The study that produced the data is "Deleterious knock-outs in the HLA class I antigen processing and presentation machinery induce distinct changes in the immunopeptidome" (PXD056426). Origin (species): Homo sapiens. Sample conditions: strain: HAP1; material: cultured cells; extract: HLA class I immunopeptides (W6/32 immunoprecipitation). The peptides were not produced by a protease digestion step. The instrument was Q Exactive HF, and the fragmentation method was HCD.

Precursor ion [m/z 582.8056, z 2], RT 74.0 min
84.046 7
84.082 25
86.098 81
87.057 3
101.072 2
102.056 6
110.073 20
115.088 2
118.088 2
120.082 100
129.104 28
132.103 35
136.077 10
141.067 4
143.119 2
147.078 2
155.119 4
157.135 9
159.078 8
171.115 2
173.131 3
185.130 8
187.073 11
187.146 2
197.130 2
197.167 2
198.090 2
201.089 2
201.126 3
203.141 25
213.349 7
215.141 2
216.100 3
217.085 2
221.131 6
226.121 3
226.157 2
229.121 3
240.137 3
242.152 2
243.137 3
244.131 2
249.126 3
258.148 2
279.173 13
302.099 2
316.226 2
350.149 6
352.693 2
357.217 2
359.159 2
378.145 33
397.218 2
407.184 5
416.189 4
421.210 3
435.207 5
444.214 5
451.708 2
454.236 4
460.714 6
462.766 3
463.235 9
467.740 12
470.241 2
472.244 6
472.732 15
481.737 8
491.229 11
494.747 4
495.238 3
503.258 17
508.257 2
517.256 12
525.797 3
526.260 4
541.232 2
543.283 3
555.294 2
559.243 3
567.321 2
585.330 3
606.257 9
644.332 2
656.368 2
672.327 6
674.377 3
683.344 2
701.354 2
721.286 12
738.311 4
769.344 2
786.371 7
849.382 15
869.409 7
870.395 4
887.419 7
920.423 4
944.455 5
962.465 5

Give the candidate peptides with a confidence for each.
(pyro)-QEHIDDKIAL, 0.99

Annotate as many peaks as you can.
132.103 → y1
203.141 → y2
316.226 → y3
674.377 → y6
462.766 → y8^2+
378.145 → b3
491.229 → b4
606.257 → b5
721.286 → b6
849.382 → b7
962.465 → b8
481.737 → b8^2+
517.256 → b9^2+
185.130 → y2-H2O
656.368 → y6-H2O
416.189 → b7-H2O^2+
944.455 → b8-H2O
472.732 → b8-H2O^2+
84.046 → a1
350.149 → a3
463.235 → a4
201.126 → internal ID-CO
229.121 → internal ID
244.131 → internal DK
357.217 → internal DKI
359.159 → internal DDK
472.244 → internal IDDK
84.082 → imm(K-NH3)
86.098 → imm(L/I)
101.072 → imm(Q)
102.056 → imm(E)
110.073 → imm(H)